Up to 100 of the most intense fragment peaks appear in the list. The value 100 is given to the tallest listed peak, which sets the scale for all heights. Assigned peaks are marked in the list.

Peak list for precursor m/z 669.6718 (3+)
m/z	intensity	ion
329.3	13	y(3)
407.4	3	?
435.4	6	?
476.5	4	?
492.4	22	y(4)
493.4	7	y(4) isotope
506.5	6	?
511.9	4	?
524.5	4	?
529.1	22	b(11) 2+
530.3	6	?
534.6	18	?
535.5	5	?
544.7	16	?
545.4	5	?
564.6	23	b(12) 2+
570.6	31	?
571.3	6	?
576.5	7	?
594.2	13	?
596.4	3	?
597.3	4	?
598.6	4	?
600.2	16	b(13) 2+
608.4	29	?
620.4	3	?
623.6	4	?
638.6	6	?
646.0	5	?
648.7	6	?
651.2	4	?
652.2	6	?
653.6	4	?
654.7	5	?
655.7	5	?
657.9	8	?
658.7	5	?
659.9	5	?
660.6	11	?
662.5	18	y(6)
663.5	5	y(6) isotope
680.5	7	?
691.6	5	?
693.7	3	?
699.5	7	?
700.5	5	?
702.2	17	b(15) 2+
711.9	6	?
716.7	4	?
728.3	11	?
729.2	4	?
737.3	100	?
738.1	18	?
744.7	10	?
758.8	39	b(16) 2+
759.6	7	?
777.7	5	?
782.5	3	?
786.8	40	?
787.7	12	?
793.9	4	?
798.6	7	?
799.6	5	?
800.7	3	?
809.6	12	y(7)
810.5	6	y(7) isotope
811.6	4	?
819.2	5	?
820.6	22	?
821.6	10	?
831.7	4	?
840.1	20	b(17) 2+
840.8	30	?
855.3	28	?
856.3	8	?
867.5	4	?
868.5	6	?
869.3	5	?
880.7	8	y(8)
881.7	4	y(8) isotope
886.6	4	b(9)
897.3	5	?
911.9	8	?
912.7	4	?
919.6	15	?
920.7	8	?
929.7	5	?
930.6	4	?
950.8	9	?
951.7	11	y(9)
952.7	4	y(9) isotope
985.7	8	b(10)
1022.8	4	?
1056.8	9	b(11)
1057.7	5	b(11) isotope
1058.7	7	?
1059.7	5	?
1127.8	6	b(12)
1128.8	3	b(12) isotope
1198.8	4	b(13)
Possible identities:
1. LTGVTGNDQVAAAM[Oxidation]GIYGPR (very strong, 99%)
Precursor error: +2.2 ppm | Explained intensity: 29% | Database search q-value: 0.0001 | Protein match: Sedoheptulose-1,7-bisphosphatase, chloroplastic (SELMODRAFT_105333, D8RQS9) | Species: Selaginella moellendorffii

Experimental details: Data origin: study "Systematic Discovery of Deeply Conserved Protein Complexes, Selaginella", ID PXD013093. The sample was obtained from Selaginella moellendorffii. Conditions of this sample: run type: fraction series; material: green tissue; extract: native protein extract, size exclusion chromatography; fraction: SEC fraction 26. The proteins had been digested by trypsin. MS/MS acquired on Orbitrap Fusion Lumos. Expect fragment mass errors of up to 0.5 m/z.